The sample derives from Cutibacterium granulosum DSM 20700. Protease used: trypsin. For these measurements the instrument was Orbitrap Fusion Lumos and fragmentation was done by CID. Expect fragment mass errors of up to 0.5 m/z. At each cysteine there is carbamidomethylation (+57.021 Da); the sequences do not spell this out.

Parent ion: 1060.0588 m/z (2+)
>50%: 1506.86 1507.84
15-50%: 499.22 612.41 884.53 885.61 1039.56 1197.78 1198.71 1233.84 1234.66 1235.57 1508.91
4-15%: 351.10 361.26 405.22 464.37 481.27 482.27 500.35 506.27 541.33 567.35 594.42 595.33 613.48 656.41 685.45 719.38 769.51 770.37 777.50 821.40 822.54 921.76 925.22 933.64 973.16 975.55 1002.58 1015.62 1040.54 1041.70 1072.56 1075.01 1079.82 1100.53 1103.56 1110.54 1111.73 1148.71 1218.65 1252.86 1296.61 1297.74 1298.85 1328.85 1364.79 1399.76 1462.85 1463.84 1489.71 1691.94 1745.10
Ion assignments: y3 +ETR at 405.22; y4 +T at 506.27; y7 +DTV at 821.40; y9 +AM[Oxidation] at 1039.56; y10 +A at 1110.54; y11 +S at 1197.78; y12 +V at 1296.61; y14 +PL at 1506.86; y19^2 at 1002.58; b5 at 499.22; b6 +I at 612.41; b8 +PL at 822.54; b9 +V at 921.76; b11 +SA at 1079.82; y14-NH3 at 1489.71; b5-H2O at 481.27; b6-H2O at 594.42; b5 13C at 500.35; b6 13C at 613.48; y9 13C at 1040.54; y14 13C at 1507.84
Interpretation: NISLAIPLVSAAM[Oxidation]DTVTETR via the M+1 peak
Probability: 0.90
Chemical formula: C90H156N24O32S
Theoretical neutral mass: 2117.1038 Da
Intensity explained: 46%
Bonds covered: 10 of 19
Neutral mass: 2118.103 Da (M+1 peak)
Order not fixed by the main ion series: I2-A5, P7-L8, A12-M13, D14-V16, E18-R20